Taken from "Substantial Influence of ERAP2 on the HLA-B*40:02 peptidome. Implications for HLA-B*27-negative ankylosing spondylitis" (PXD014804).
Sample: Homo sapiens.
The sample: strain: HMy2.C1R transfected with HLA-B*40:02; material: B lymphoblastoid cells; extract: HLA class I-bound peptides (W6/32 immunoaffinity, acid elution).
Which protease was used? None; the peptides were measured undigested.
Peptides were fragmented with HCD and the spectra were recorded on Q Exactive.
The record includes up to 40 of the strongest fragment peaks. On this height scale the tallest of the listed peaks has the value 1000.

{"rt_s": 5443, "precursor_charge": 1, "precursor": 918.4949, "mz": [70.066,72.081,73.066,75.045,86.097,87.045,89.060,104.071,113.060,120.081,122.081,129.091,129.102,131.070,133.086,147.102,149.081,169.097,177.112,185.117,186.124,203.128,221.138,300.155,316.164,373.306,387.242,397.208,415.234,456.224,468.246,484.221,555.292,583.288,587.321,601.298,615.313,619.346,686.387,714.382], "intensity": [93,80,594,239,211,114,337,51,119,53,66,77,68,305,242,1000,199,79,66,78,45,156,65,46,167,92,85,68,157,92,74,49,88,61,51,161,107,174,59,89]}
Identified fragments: 619.346 [y6], 300.155 [b3 +ADL], 397.208 [b4 +P], 468.246 [b5 +A], 615.313 [b6 +F], 714.382 [b7 +V], 587.321 [a6], 686.387 [a7], 70.066 [imm(P)], 72.081 [imm(V)], 86.097 [imm(L/I)], 120.081 [imm(F)]
What it could be:
1) ADLPAFVSV (confident)
Modifications: none | Calculated monoisotopic mass: 917.4858 Da | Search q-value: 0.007 | Taxon: Homo sapiens | Measured neutral mass: 917.488 Da | Residues whose order the peaks leave open: A1-L3, S8-V9